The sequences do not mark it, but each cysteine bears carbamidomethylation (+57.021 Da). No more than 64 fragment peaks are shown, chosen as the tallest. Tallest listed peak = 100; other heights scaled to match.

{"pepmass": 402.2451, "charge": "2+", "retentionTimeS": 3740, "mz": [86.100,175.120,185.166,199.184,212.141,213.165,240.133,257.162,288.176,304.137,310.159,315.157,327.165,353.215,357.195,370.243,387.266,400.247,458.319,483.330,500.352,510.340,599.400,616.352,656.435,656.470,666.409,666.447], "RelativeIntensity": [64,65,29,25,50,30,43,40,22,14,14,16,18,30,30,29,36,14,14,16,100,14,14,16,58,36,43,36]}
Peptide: M(ox)GVLIVR, 99%
Modifications: oxidation on M1 | Elemental formula: C35H66N10O9S | Monoisotopic mass: 802.4735 Da | Residues whose order the peaks leave open: G2-V3, I5-V6
Fragment matches: 500.352: y4; 175.120: y1; 656.435: y6; 240.133: b3-CH4SO; 257.162: y2-NH3; 387.266: y3; 353.215: b4-CH4SO; 370.243: y3-NH3; 483.330: y4-NH3; 304.137: b3

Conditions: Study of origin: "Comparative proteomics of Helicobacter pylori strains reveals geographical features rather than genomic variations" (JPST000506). Conditions of this sample: organism: Helicobacter pylori. Proteolysis: trypsin.